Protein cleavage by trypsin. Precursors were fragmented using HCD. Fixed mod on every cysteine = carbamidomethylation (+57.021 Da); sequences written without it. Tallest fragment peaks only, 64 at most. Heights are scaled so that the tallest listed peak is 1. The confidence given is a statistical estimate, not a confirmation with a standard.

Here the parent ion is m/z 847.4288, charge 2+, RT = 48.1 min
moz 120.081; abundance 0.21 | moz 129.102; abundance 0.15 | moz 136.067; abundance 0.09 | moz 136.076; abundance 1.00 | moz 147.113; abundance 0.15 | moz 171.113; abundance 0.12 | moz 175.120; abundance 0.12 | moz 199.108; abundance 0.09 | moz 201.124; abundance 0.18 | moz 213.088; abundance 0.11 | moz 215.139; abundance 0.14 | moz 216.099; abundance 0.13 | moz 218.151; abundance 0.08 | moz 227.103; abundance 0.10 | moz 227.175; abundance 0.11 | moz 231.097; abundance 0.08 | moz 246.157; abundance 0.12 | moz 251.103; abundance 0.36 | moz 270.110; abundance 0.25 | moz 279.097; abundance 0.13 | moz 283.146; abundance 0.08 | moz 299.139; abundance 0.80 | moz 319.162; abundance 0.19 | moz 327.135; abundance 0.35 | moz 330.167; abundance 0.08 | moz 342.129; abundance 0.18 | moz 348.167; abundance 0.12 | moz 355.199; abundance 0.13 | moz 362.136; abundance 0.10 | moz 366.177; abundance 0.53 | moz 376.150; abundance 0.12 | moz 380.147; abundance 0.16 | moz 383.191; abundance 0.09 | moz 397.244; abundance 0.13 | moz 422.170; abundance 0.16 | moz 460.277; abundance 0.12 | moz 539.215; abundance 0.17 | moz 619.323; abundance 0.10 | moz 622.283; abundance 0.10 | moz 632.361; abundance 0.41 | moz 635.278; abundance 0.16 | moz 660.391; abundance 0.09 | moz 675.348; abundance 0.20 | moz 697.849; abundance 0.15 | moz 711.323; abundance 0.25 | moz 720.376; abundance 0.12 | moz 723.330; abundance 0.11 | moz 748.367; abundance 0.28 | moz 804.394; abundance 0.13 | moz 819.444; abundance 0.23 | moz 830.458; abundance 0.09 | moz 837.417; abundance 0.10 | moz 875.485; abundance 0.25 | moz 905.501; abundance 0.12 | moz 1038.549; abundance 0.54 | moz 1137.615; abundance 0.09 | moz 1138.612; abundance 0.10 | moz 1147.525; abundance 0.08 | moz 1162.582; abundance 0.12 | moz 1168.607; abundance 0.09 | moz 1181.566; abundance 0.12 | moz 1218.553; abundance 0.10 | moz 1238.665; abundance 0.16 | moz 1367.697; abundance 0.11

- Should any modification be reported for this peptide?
  No modifications to list.

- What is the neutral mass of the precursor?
  M = (m/z − 1.00728) × 2 = 1692.843 Da.

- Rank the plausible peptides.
  YYETVYTNSLEIAK
ID confidence: 0.90
Alternative assignments: n/a

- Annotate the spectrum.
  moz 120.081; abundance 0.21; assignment none | moz 129.102; abundance 0.15; assignment y1-H2O | moz 136.067; abundance 0.09; assignment none | moz 136.076; abundance 1.00; assignment imm(Y) | moz 147.113; abundance 0.15; assignment y1 | moz 171.113; abundance 0.12; assignment none | moz 175.120; abundance 0.12; assignment none | moz 199.108; abundance 0.09; assignment none | moz 201.124; abundance 0.18; assignment y2-NH3 | moz 213.088; abundance 0.11; assignment none | moz 215.139; abundance 0.14; assignment none | moz 216.099; abundance 0.13; assignment none | moz 218.151; abundance 0.08; assignment y2 | moz 227.103; abundance 0.10; assignment none | moz 227.175; abundance 0.11; assignment none | moz 231.097; abundance 0.08; assignment none | moz 246.157; abundance 0.12; assignment none | moz 251.103; abundance 0.36; assignment none | moz 270.110; abundance 0.25; assignment none | moz 279.097; abundance 0.13; assignment none | moz 283.146; abundance 0.08; assignment none | moz 299.139; abundance 0.80; assignment a2 | moz 319.162; abundance 0.19; assignment none | moz 327.135; abundance 0.35; assignment b2 | moz 330.167; abundance 0.08; assignment internal ETV | moz 342.129; abundance 0.18; assignment none | moz 348.167; abundance 0.12; assignment none | moz 355.199; abundance 0.13; assignment none | moz 362.136; abundance 0.10; assignment none | moz 366.177; abundance 0.53; assignment none | moz 376.150; abundance 0.12; assignment none | moz 380.147; abundance 0.16; assignment none | moz 383.191; abundance 0.09; assignment none | moz 397.244; abundance 0.13; assignment none | moz 422.170; abundance 0.16; assignment none | moz 460.277; abundance 0.12; assignment y4 | moz 539.215; abundance 0.17; assignment b4-H2O | moz 619.323; abundance 0.10; assignment none | moz 622.283; abundance 0.10; assignment none | moz 632.361; abundance 0.41; assignment none | moz 635.278; abundance 0.16; assignment none | moz 660.391; abundance 0.09; assignment y6 | moz 675.348; abundance 0.20; assignment y12-H2O 2+ | moz 697.849; abundance 0.15; assignment none | moz 711.323; abundance 0.25; assignment none | moz 720.376; abundance 0.12; assignment none | moz 723.330; abundance 0.11; assignment none | moz 748.367; abundance 0.28; assignment none | moz 804.394; abundance 0.13; assignment none | moz 819.444; abundance 0.23; assignment none | moz 830.458; abundance 0.09; assignment none | moz 837.417; abundance 0.10; assignment none | moz 875.485; abundance 0.25; assignment y8 | moz 905.501; abundance 0.12; assignment none | moz 1038.549; abundance 0.54; assignment y9 | moz 1137.615; abundance 0.09; assignment y10 | moz 1138.612; abundance 0.10; assignment y10 isotope | moz 1147.525; abundance 0.08; assignment none | moz 1162.582; abundance 0.12; assignment none | moz 1168.607; abundance 0.09; assignment none | moz 1181.566; abundance 0.12; assignment none | moz 1218.553; abundance 0.10; assignment none | moz 1238.665; abundance 0.16; assignment y11 | moz 1367.697; abundance 0.11; assignment y12

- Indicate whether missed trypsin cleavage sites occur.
  No missed sites.